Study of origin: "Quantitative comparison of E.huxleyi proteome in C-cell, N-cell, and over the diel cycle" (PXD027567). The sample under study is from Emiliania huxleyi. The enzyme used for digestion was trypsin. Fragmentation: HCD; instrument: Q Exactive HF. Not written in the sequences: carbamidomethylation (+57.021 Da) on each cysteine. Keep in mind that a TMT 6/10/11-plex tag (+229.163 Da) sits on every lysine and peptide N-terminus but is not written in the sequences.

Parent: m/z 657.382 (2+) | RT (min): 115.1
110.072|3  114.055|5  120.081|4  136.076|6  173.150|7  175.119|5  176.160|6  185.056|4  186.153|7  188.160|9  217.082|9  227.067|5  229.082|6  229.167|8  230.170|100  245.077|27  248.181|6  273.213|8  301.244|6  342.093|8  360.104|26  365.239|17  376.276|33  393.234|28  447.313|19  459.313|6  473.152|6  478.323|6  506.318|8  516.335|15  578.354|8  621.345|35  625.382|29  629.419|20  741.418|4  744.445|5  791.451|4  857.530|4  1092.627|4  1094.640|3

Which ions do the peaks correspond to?
mz,ion
376.276,y1 +K
393.234,b1 +Y
506.318,b2 +I
621.345,b3 +D
791.451,b5 +IG
459.313,y2-CH4SO
516.335,y3-CH4SO
629.419,y4-CH4SO
744.445,y5-CH4SO
857.530,y6-CH4SO
365.239,a1
478.323,a2
625.382,p-CH4SO^2
136.076,immonium Y
230.170,intact tag

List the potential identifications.
YIDIGM(+15.99)K
Certainty: very strong